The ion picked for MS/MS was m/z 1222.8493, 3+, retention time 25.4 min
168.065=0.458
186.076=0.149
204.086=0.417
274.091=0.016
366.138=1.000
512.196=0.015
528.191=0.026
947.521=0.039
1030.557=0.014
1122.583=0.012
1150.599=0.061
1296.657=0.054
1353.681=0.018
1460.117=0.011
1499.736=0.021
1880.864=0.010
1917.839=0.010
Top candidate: none found
Neutral mass: 3665.526 Da

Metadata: The protein sample was treated with trypsin for digestion. Fragmentation was carried out by HCD.